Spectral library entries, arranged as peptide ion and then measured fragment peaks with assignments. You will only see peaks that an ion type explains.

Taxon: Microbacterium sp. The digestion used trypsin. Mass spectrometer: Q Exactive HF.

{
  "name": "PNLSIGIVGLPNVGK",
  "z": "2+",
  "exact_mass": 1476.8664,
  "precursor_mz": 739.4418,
  "mass_to_charge": [129.102, 184.108, 204.134, 212.102, 303.202, 311.171, 325.187, 394.208, 412.219, 514.298, 684.404, 783.465, 953.577, 1153.686],
  "relInt": [102, 61, 273, 999, 66, 67, 326, 225, 98, 911, 259, 219, 396, 102],
  "label": ["y1-18", "a2", "y2", "b2", "y3", "PNV internal", "b3", "b4-18", "b4", "y5", "y7", "y8", "y10", "y12"]
}
Conf.: 99%

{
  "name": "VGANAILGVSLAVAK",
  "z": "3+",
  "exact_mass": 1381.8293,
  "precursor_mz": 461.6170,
  "mass_to_charge": [129.102, 130.086, 143.118, 147.113, 157.097, 171.113, 186.087, 201.124, 218.150, 243.108, 272.161, 299.174, 314.146, 317.218, 342.176, 371.228, 388.257, 396.190, 413.217, 501.341, 509.273, 526.297, 588.371, 687.436, 744.465, 857.547],
  "relInt": [999, 126, 216, 379, 238, 213, 107, 322, 514, 258, 293, 137, 705, 356, 129, 106, 373, 272, 502, 253, 249, 239, 872, 86, 814, 296],
  "label": ["a2", "y1-17", "LG-28 internal", "y1", "b2", "LG internal", "AN internal", "y2-17", "y2", "GAN internal", "SLA internal", "NAI internal", "GANA internal", "y3", "b4", "y4-17", "y4", "b5-17", "b5", "y5", "b6-17", "b6", "y6", "y7", "y8", "y9"]
}
Conf.: 99%